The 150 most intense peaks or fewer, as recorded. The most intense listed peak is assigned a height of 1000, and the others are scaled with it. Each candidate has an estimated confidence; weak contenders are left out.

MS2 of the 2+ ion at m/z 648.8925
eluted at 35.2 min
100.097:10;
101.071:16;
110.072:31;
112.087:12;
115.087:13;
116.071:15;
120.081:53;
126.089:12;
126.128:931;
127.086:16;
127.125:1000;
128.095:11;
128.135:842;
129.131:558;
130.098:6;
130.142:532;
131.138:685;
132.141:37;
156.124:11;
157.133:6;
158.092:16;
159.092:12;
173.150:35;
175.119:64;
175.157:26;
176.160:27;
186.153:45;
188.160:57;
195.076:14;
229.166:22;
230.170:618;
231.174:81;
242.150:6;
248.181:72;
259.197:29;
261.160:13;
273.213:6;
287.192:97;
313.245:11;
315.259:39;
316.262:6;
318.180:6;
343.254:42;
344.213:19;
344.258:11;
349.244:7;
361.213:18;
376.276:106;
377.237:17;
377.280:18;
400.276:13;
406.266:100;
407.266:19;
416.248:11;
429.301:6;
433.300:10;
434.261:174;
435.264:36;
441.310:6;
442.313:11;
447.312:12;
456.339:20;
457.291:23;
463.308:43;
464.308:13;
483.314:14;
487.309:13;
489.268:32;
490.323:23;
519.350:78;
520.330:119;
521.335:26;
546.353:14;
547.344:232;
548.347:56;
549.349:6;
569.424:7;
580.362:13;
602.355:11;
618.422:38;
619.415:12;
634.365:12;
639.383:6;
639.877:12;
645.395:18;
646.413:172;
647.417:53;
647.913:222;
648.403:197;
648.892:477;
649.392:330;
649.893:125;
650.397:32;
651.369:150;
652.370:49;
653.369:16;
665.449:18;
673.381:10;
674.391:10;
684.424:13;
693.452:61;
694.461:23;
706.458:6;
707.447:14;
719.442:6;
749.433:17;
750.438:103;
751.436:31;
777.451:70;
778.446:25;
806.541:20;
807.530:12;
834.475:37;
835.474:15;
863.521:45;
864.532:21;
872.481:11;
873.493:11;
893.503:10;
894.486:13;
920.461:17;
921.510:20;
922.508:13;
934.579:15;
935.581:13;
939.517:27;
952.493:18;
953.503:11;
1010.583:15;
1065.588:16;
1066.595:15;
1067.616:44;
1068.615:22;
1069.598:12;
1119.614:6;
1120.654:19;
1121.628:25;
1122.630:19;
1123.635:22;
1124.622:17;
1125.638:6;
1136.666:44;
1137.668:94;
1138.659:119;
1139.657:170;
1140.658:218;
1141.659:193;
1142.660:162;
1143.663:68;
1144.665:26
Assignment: (tmt)-GFLVMGSK(tmt)
Match confidence: very high
Other contenders: none
Chemical formula: C54[13C]8H103N11[15N]2O14S
Monoisotopic mass: 1295.7677 Da
Precursor error: +2.1 ppm
Backbone bonds with an ion: 7 of 7
Protein match: Band 4.1-like protein 1 (EPB41L1, Q9H4G0)
Fragment matches: 120.08 = immonium F, 126.13 = reporter ion, 127.13 = reporter ion, 128.14 = reporter ion, 129.13 = reporter ion, 130.14 = reporter ion, 131.14 = reporter ion, 132.14 = reporter ion isotope, 230.17 = cleaved tag, 231.17 = cleaved tag isotope, 259.20 = a1, 287.19 = b1, 376.28 = y1, 377.28 = y1 isotope, 406.27 = a2, 407.27 = a2 isotope, 416.25 = b2-H2O, 434.26 = b2, 435.26 = b2 isotope, 463.31 = y2, 464.31 = y2 isotope, 519.35 = a3, 520.33 = y3, 521.34 = y3 isotope, 547.34 = b3, 548.35 = b3 isotope, 549.35 = b3 2nd isotope, 618.42 = a4, 646.41 = b4, 647.42 = b4 isotope, 648.89 = parent 2+, 649.39 = parent 2+ isotope, 649.89 = parent 2+ 2nd isotope, 650.40 = parent 2+ 3rd isotope, 651.37 = y4, 652.37 = y4 isotope, 653.37 = y4 2nd isotope, 750.44 = y5, 751.44 = y5 isotope, 777.45 = b5, 834.48 = b6, 835.47 = b6 isotope, 863.52 = y6, 864.53 = y6 isotope, 921.51 = b7, 922.51 = b7 isotope, 1010.58 = y7

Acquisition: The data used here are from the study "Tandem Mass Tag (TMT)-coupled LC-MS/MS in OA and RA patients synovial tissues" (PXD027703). Sampled organism(s): Homo sapiens. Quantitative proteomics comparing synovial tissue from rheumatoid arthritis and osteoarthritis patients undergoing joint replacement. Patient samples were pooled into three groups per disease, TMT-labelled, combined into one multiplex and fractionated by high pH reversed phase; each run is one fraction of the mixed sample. The sample: run type: fraction series; material: synovial tissue; mixed groups: rheumatoid arthritis pools and osteoarthritis pools; extract: high pH reversed-phase peptide fraction. The proteins were cleaved with trypsin. Spectra were acquired by HCD fragmentation; the instrument was Q Exactive.